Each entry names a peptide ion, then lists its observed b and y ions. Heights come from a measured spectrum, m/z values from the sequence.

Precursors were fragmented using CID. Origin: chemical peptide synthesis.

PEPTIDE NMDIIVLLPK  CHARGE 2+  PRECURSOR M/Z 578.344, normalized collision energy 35
244.166 24% = y2; 246.091 30% = b2; 357.250 49% = y3; 361.118 27% = b3; 470.334 18% = y4; 474.202 41% = b4
521.322 6% = y9 2+; 569.402 59% = y5; 587.286 6% = b5; 682.486 72% = y6; 686.354 14% = b6; 795.570 29% = y7
799.438 33% = b7; 910.597 100% = y8; 912.522 28% = b8

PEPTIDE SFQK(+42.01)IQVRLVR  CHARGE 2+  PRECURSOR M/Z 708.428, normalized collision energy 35
235.108 4% = b2; 274.187 4% = y2; 363.166 8% = b3; 385.753 2% = y6 2+; 387.271 17% = y3; 387.711 2% = b6 2+
442.295 5% = y7 2+; 515.296 26% = b8 2+; 527.348 10% = y8 2+; 533.272 41% = b4; 543.373 7% = y4; 571.838 7% = b9 2+
591.378 15% = y9 2+; 621.372 5% = b10 2+; 642.441 7% = y5; 646.356 17% = b5; 664.912 12% = y10 2+; 770.500 8% = y6
774.414 4% = b6; 873.483 8% = b7; 883.584 8% = y7; 1029.584 19% = b8; 1053.689 4% = y8; 1142.668 17% = b9
1181.748 3% = y9; 1241.736 100% = b10

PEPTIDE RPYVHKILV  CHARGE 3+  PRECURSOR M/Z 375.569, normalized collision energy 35
118.086 12% = y1; 231.170 7% = y2; 236.678 1% = y4 2+; 254.161 16% = b2; 258.650 1% = b4 2+; 305.208 32% = y5 2+
327.180 96% = b5 2+; 344.254 5% = y3; 354.742 21% = y6 2+; 391.227 24% = b6 2+; 417.224 31% = b3; 436.274 10% = y7 2+
447.769 82% = b7 2+; 472.349 23% = y4; 484.800 4% = y8 2+; 504.311 100% = b8 2+; 516.293 30% = b4; 609.408 20% = y5
653.352 10% = b5; 781.447 2% = b6

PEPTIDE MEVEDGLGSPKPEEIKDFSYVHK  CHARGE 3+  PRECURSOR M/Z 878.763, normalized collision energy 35
261.090 8% = b2; 284.172 4% = y2; 360.159 8% = b3; 383.240 3% = y3; 390.706 2% = y6 2+; 448.219 2% = y7 2+
489.201 6% = b4; 512.267 10% = y8 2+; 546.303 6% = y4; 568.809 15% = y9 2+; 572.271 2% = b11 2+; 604.228 13% = b5
620.798 4% = b12 2+; 633.336 13% = y5; 661.250 8% = b6; 685.319 4% = b13 2+; 697.851 4% = y11 2+; 746.378 27% = y12 2+
749.840 8% = b14 2+; 774.334 14% = b7; 780.404 25% = y6; 806.382 7% = b15 2+; 810.425 12% = y13 2+; 831.355 15% = b8
858.951 56% = y14 2+; 870.430 23% = b16 2+; 895.431 27% = y7; 902.467 22% = y15 2+; 918.387 15% = b9; 927.943 9% = b17 2+
930.978 100% = y16 2+; 987.520 21% = y17 2+; 1001.477 8% = b18 2+; 1016.031 88% = y18 2+; 1023.526 15% = y8; 1044.993 2% = b19 2+
1073.544 58% = y19 2+; 1126.525 5% = b20 2+; 1136.610 7% = y9; 1138.066 25% = y20 2+; 1143.535 5% = b11; 1176.059 28% = b21 2+
1187.600 56% = y21 2+; 1240.588 3% = b12; 1244.589 36% = b22 2+; 1252.121 8% = y22 2+; 1265.652 3% = y10; 1369.630 5% = b13
1394.695 1% = y11; 1491.748 9% = y12; 1498.673 11% = b14; 1611.757 10% = b15; 1716.896 1% = y14; 1739.852 1% = b16

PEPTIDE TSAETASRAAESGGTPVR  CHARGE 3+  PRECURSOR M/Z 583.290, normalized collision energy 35
175.119 2% = y1; 189.087 4% = b2; 337.185 4% = y7 2+; 371.240 36% = y3; 389.167 11% = b4; 401.706 5% = y8 2+
402.696 11% = b8 2+; 437.225 5% = y9 2+; 438.215 20% = b9 2+; 472.288 22% = y4; 473.733 42% = b10 2+; 490.214 7% = b5
529.309 100% = y5; 538.254 95% = b11 2+; 550.794 18% = y11 2+; 561.251 24% = b6; 594.310 18% = y12 2+; 610.281 47% = b13 2+
629.829 25% = y13 2+; 638.792 29% = b14 2+; 648.284 4% = b7; 673.363 42% = y7; 680.352 49% = y14 2+; 689.316 56% = b15 2+
737.842 4% = b16 2+; 744.874 16% = y15 2+; 780.392 45% = y16 2+; 787.376 9% = b17 2+; 802.405 22% = y8; 804.385 7% = b8
823.908 4% = y17 2+; 873.442 4% = y9; 875.422 11% = b9; 944.480 2% = y10; 946.459 16% = b10; 1075.501 5% = b11

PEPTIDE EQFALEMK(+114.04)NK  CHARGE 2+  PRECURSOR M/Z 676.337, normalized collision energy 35
258.108 9% = b2; 261.156 13% = y2; 405.177 6% = b3; 438.734 2% = y6 2+; 474.253 3% = y7 2+; 476.214 6% = b4
503.294 34% = y3; 546.263 3% = b8 2+; 547.787 28% = y8 2+; 589.298 14% = b5; 603.285 7% = b9 2+; 611.816 12% = y9 2+
634.334 76% = y4; 718.341 12% = b6; 763.377 100% = y5; 849.381 9% = b7; 876.461 65% = y6; 947.498 37% = y7
1091.519 9% = b8; 1094.566 34% = y8; 1205.562 6% = b9; 1222.625 1% = y9

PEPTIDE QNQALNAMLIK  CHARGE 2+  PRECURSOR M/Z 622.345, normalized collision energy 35
243.109 9% = b2; 260.197 16% = y2; 288.183 1% = y5 2+; 345.204 1% = y6 2+; 371.167 9% = b3; 373.281 22% = y3
401.746 1% = y7 2+; 442.204 6% = b4; 501.294 12% = y9 2+; 504.321 18% = y4; 555.289 14% = b5; 558.316 10% = y10 2+
575.359 35% = y5; 669.331 5% = b6; 689.401 100% = y6; 740.369 3% = b7; 802.486 54% = y7; 871.409 5% = b8
873.523 46% = y8; 984.493 11% = b9; 1001.581 18% = y9; 1097.577 25% = b10; 1115.624 2% = y10

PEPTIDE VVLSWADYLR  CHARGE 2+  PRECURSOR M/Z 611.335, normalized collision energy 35
175.119 1% = y1; 199.144 18% = b2; 288.203 6% = y2; 312.228 14% = b3; 399.260 12% = b4; 412.208 5% = y6 2+
451.266 9% = y3; 455.725 7% = y7 2+; 512.267 53% = y8 2+; 561.801 4% = y9 2+; 566.293 26% = y4; 585.340 18% = b5
637.330 62% = y5; 656.377 9% = b6; 771.404 6% = b7; 823.410 48% = y6; 910.442 76% = y7; 934.467 4% = b8
1023.526 100% = y8; 1047.551 6% = b9; 1122.594 3% = y9